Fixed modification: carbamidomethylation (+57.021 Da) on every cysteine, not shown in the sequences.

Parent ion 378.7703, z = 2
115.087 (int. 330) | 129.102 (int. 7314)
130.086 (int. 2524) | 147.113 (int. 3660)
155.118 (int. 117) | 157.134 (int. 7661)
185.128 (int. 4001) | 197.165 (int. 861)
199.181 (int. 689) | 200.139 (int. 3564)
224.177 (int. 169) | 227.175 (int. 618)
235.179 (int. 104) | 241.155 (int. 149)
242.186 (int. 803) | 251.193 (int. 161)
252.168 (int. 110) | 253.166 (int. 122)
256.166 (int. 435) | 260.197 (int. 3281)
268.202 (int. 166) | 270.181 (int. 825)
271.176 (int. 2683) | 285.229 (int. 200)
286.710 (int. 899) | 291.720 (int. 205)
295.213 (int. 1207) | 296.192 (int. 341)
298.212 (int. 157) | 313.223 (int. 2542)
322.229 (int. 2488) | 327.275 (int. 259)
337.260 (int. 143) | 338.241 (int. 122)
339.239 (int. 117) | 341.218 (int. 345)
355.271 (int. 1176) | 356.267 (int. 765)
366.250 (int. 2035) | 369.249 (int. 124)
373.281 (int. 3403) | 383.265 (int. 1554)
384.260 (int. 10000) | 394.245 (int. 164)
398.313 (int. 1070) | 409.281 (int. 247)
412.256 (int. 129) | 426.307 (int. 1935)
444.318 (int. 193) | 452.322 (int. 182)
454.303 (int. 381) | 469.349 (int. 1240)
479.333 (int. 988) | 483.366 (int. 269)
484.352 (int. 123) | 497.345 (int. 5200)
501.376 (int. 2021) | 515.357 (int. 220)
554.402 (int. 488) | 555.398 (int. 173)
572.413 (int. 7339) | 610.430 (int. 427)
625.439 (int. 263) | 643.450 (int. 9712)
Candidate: LAAKIIK
Certainty: 99%
Mods: none; Formula: C36H69N9O8; Theoretical neutral mass: 755.5269 Da; Share of listed intensity explained: 89%; Measured neutral mass: 755.526 Da; Stretches of unproven order: none
Peak identities: 147.113: y1; 260.197: y2; 373.281: y3; 501.376: y4; 251.193: y4^2; 572.413: y5; 286.710: y5^2; 643.450: y6; 322.229: y6^2; 185.128: b2; 256.166: b3; 384.260: b4; 497.345: b5; 610.430: b6; 129.102: y1-H2O; 130.086: y1-NH3; 242.186: y2-H2O; 355.271: y3-H2O; 483.366: y4-H2O; 484.352: y4-NH3; 366.250: b4-H2O; 479.333: b5-H2O; 157.134: a2; 356.267: a4; 469.349: a5; 199.181: internal-II-CO; 200.139: internal-AK; 227.175: internal-II; 271.176: internal-AAK; 313.223: internal-AKI; 426.307: internal-AKII

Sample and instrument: Precursor fragmentation: HCD. No biological sample was used; the peptides were synthesised.